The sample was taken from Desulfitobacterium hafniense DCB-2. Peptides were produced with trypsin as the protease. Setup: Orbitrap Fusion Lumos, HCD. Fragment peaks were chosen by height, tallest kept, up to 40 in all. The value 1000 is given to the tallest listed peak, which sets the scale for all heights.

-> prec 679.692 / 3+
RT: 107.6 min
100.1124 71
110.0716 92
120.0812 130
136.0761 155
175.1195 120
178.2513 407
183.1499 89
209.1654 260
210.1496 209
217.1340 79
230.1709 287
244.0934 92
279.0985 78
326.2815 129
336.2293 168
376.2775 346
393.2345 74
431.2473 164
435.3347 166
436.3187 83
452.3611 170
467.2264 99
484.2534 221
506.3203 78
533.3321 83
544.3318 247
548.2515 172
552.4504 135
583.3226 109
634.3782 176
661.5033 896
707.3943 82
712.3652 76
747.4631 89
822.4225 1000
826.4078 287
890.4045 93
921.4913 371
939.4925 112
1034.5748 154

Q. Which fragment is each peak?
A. 175.1195: y(1) +R, 548.2515: y(4) +PM(+15.99)E, 890.4045: y(7) +NEV, 431.2473: b(2) +(+229.16)-NS, 544.3318: b(3) +I, 707.3943: b(4) +Y, 822.4225: b(5) +D, 921.4913: b(6) +V, 1034.5748: b(7) +L, 484.2534: y(4)-CH4SO, 583.3226: y(5)-CH4SO, 712.3652: y(6)-CH4SO, 826.4078: y(7)-CH4SO, 939.4925: y(8)-CH4SO, 136.0761: Imm-Y, 230.1709: tag ion

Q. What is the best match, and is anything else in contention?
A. (+229.16)-NSIYDVLINEVPM(+15.99)ER (0.99)

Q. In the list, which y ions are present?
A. y1, y4 and y7.

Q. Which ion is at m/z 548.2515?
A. The signal at m/z 548.2515 is annotated y(4): the last 4 residues (PMER), charge 1+.